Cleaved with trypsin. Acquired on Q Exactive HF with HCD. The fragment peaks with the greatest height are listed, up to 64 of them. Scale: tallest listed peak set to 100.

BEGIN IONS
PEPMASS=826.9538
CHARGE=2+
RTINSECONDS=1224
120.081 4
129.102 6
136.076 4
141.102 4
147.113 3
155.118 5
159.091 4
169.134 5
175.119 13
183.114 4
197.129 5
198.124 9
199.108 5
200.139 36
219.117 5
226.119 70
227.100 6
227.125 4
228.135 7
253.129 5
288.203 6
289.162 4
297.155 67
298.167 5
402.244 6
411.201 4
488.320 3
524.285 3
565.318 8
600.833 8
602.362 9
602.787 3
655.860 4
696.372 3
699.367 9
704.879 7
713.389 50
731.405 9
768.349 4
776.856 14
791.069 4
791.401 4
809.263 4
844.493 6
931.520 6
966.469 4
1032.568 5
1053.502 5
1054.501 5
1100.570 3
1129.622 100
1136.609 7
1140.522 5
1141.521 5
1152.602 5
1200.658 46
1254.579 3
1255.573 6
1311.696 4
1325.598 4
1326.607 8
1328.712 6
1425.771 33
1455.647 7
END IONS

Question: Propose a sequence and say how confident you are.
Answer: NIPQAPTSLETVINR
P(correct): 99%

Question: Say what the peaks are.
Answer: {"175.119": "y1", "198.124": "internal-PQ-CO", "199.108": "internal-PT", "200.139": "a2", "226.119": "internal-PQ", "228.135": "b2", "289.162": "y2", "297.155": "internal-PQA", "402.244": "y3", "524.285": "b5", "565.318": "y10++", "600.833": "y11++", "602.362": "y5", "655.860": "y12-H2O++", "704.879": "y13-NH3++", "713.389": "y13++", "731.405": "y6", "791.401": "b8-H2O", "844.493": "y7", "931.520": "y8", "1032.568": "y9", "1129.622": "y10", "1200.658": "y11", "1311.696": "y12-NH3", "1328.712": "y12", "1425.771": "y13"}

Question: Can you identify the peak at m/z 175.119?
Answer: m/z 175.119 is y1: the last residue (R), charge 1+.

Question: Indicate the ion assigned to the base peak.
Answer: m/z 1129.622, ion y10, the last 10 residues (PTSLETVINR), charge 1+.

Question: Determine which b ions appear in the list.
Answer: b2 and b5.

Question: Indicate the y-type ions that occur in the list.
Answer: y1, y2, y3, y5, y6, y7, y8, y9, y10, y11, y12 and y13.